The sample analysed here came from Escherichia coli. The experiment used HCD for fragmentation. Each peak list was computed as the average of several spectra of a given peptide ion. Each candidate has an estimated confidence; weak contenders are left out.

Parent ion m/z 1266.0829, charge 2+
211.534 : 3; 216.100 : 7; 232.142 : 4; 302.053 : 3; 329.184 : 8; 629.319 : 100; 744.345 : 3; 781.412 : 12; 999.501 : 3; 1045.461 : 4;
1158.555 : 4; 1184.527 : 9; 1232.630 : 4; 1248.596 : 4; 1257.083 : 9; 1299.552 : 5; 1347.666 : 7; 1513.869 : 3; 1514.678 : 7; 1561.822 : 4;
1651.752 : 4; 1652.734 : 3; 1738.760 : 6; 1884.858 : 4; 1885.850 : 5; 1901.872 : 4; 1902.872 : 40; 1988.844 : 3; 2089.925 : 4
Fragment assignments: b2 (216.100), y2 (232.142), b3 (329.184), y5 (629.319), y6 (744.345), b9-H2O (999.501), y17++ (1045.461), y19++ (1158.555), y9 (1184.527), b11 (1232.630), prec-H2O++ (1257.083), y10 (1299.552), b12 (1347.666), y12 (1514.678), y13 (1651.752), y13 13C (1652.734), y14 (1738.760), b16-H2O (1884.858), b16-NH3 (1885.850), y15 (1901.872), b16 (1902.872), y16 (1988.844), y17 (2089.925)
Possible sequences:
  SQLITSYSHSKDYNYDPHYGR, confident
Modifications: none; Chemical formula: C112H159N31O37; Monoisotopic mass: 2530.1513 Da; Explained intensity: 90%; Bond coverage: 13 of 20; Taxon: Escherichia coli; Stretches of unproven order: S1-Q2, S10-K11, Y13-Y15, P17-Y19, G20-R21